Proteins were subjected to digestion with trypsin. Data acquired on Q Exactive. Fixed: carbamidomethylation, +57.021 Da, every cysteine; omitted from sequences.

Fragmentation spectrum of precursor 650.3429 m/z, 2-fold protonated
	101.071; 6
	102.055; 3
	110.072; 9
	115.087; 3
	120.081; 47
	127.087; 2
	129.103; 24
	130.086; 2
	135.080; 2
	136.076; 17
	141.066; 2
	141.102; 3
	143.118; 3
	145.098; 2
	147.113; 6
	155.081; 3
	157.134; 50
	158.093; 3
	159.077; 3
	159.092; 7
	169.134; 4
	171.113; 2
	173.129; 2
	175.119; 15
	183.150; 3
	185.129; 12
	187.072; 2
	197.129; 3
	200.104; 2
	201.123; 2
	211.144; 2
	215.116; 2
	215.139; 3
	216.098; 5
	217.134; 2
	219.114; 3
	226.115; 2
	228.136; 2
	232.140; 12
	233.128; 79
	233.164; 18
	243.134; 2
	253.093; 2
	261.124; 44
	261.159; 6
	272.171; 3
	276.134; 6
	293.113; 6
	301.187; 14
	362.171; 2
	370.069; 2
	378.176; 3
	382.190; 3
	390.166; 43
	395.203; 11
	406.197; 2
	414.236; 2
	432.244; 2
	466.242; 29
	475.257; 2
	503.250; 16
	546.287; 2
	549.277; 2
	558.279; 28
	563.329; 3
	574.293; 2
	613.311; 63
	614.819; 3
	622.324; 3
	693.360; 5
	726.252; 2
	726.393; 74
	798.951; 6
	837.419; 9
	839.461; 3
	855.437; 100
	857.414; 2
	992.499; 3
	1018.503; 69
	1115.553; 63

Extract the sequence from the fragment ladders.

Charge 2+ and m/z 650.3429 put the neutral mass of the precursor at 1298.671 Da.

In the y series, reading runs from the C-terminus and begins at water plus a proton (19.018):
y1 175.119: +156.101 = R
y2 232.140: +57.021 = G
y3 395.203: +163.063 = Y
y4 466.242: +71.039 = A
y5 613.311: +147.069 = F
y6 726.393: +113.082 = L/I
y7 855.437: +129.044 = E
y8 1018.503: +163.066 = Y
y9 1115.553: +97.050 = P
Gap from the last y ion to MH+: 184.13 = a mass that would fit A + L/I

b series, N-terminal end first, starting from the mass of a proton (1.007):
b2 185.129: +184.122 = a mass that would fit A + L/I
b(n) 574.293: +389.164 = an unassigned stretch

Result: [184.122]PYELFAYGR, incomplete where a mass is shown. Read L as L or I.

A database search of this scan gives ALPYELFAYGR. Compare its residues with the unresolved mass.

The gap of 184.122 is AL, calculated 184.121.
Total: 1298.666 Da calculated, 1298.671 Da from the precursor.

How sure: secure, 99%
Ions assigned:
102.055	Imm-E
120.081	Imm-F
136.076	Imm-Y
157.134	a2
158.093	y1-NH3
175.119	y1
183.150	internal LP-CO
185.129	b2
211.144	internal LP
215.116	y2-NH3
215.139	internal EL-CO
219.114	internal FA
232.140	y2
233.128	internal PY-CO
233.164	internal LF-CO
243.134	internal EL
261.124	internal PY
261.159	internal LF
293.113	internal YE
378.176	y3-NH3
390.166	internal PYE
395.203	y3
406.197	internal YEL
466.242	y4
503.250	internal LPYE
549.277	y9-H2O++
558.279	y9++
574.293	b5
613.311	y5
614.819	y10++
726.393	y6
837.419	y7-H2O
855.437	y7
1018.503	y8
1115.553	y9